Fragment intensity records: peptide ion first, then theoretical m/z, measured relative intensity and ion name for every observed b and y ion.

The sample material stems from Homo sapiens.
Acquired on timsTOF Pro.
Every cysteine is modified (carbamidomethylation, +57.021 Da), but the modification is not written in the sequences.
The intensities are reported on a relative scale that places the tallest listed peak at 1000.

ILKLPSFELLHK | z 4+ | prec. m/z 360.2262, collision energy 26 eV
[284.172,643] y2,
[355.270,357] b3,
[397.256,643] y3,
[510.340,1000] y4,
[639.382,976] y5,
[970.536,595] y8

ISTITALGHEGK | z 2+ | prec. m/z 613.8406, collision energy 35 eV
[302.171,306] b3,
[333.177,469] y3,
[415.255,125] b4,
[470.236,419] y4,
[527.257,763] y5,
[587.340,675] b6,
[640.341,394] y6,
[700.424,131] b7,
[711.378,675] y7,
[757.445,288] b8,
[812.426,1000] y8,
[925.510,544] y9,
[1026.558,69] y10,
[1080.568,150] b11,
[1113.590,81] y11

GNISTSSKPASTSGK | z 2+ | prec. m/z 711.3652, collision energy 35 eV
[285.156,322] b3,
[291.166,1000] y3,
[372.188,712] b4,
[479.246,203] y5,
[560.267,551] b6,
[647.299,254] b7,
[647.336,525] y7,
[775.394,195] b8,
[775.431,365] y8,
[862.463,178] y9,
[943.484,305] b10,
[949.495,839] y10,
[1050.543,407] y11,
[1131.564,110] b12,
[1137.575,305] y12

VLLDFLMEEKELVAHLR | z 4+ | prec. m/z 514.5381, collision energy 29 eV
[425.262,713] y3,
[483.298,248] y8++,
[496.299,584] y4,
[547.819,555] y9++,
[588.339,366] b5,
[595.367,1000] y5,
[612.341,584] y10++,
[677.861,634] y11++,
[708.452,426] y6,
[734.403,911] y12++,
[807.937,465] y13++,
[837.494,812] y7,
[965.589,109] y8,
[1223.674,109] y10

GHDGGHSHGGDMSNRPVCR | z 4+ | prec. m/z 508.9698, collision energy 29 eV
[281.112,277] b6++,
[310.115,256] b3,
[335.150,264] y2,
[367.136,727] b4,
[401.211,310] y6++,
[424.158,231] b5,
[434.218,285] y3,
[507.692,165] b11++,
[510.247,645] y8++,
[531.271,657] y4,
[561.216,207] b6,
[567.761,161] y9++,
[573.213,99] b12++,
[596.271,269] y10++,
[624.782,1000] y11++,
[648.248,174] b7,
[693.312,174] y12++,
[736.828,500] y13++,
[842.329,203] b9,
[862.379,207] y16++

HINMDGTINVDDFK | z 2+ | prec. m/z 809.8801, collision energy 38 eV
[251.150,1000] b2,
[294.181,882] y2,
[365.193,147] b3,
[409.208,647] y3,
[496.234,368] b4,
[524.235,926] y4,
[611.261,456] b5,
[623.304,676] y5,
[668.282,309] b6,
[737.346,500] y6,
[769.330,177] b7,
[850.430,382] y7,
[882.414,632] b8,
[996.457,588] b9,
[1008.500,353] y9,
[1123.527,412] y10,
[1210.552,618] b11,
[1254.567,323] y11,
[1325.579,441] b12,
[1368.610,177] y12,
[1481.694,162] y13

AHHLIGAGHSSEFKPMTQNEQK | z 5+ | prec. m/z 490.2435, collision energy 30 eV
[209.103,190] b2,
[275.171,407] y2,
[346.162,573] b3,
[379.209,303] b8++,
[404.214,365] y3,
[447.738,218] b9++,
[459.246,1000] b4,
[488.232,280] y8++,
[491.254,294] b10++,
[518.257,190] y4,
[534.770,180] b11++,
[572.330,185] b5,
[599.292,346] b12++,
[629.352,47] b6,
[646.315,299] y5,
[700.389,171] b7,
[747.363,218] y6,
[757.410,52] b8,
[777.367,265] y13++,
[878.404,218] y7,
[975.456,100] y8

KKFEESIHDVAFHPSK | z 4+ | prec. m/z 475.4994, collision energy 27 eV
[267.158,641] b4++,
[331.198,872] y3,
[468.257,667] y4,
[500.267,628] b8++,
[519.262,1000] y9++,
[557.780,769] b9++,
[615.325,564] y5,
[619.320,936] y11++,
[642.833,923] b11++,
[686.362,628] y6,
[716.367,308] b12++,
[749.383,603] b6,
[785.430,154] y7,
[833.423,141] b14++,
[862.467,577] b7,
[1037.516,436] y9

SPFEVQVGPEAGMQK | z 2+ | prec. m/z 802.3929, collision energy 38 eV
[332.160,261] b3,
[406.212,146] y3,
[461.203,461] b4,
[463.233,1000] y4,
[534.270,411] y5,
[560.271,379] b5,
[663.313,182] y6,
[688.330,418] b6,
[760.366,164] y7,
[787.398,425] b7,
[817.387,503] y8,
[844.420,82] b8,
[916.456,200] y9,
[941.473,132] b9,
[1044.514,307] y10,
[1070.515,118] b10,
[1141.552,39] b11,
[1143.583,143] y11,
[1272.625,82] y12,
[1329.614,36] b13,
[1419.694,125] y13

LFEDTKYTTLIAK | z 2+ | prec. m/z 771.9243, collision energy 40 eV
[218.150,514] y2,
[261.160,514] b2,
[331.234,679] y3,
[390.202,101] b3,
[444.318,844] y4,
[505.229,651] b4,
[545.366,716] y5,
[606.277,835] b5,
[646.413,862] y6,
[734.372,92] b6,
[809.477,1000] y7,
[897.435,376] b7,
[937.572,440] y8,
[998.483,92] b8,
[1038.619,101] y9,
[1099.531,183] b9,
[1153.646,275] y10,
[1212.615,202] b10,
[1282.689,257] y11,
[1396.736,349] b12,
[1429.757,514] y12

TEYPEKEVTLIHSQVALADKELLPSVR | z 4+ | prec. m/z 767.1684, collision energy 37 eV
[229.640,463] y4++,
[231.098,435] b2,
[361.219,213] y3,
[394.161,454] b3,
[458.272,972] y4,
[471.293,1000] y8++,
[491.214,93] b4,
[528.806,454] y9++,
[539.259,93] b9++,
[564.325,722] y10++,
[571.356,1000] y5,
[595.801,306] b10++,
[620.256,231] b5,
[620.867,500] y11++,
[652.343,454] b11++,
[656.385,102] y12++,
[684.440,759] y6,
[705.919,426] y13++,
[720.872,861] b12++,
[764.388,407] b13++,
[769.949,444] y14++,
[813.465,435] y15++,
[813.483,769] y7,
[828.417,685] b14++,
[877.394,361] b7,
[877.952,259] b15++,
[881.994,722] y16++,
[913.470,231] b16++,
[938.536,435] y17++,
[941.578,824] y8,
[970.012,407] b17++,
[976.462,93] b8,
[995.078,231] y18++,
[1005.531,102] b18++,
[1045.602,194] y19++,
[1063.044,278] b19++,
[1077.510,111] b9,
[1127.642,111] y10,
[1159.658,93] y21++,
[1191.613,556] b21++,
[1223.705,546] y22++,
[1248.155,454] b22++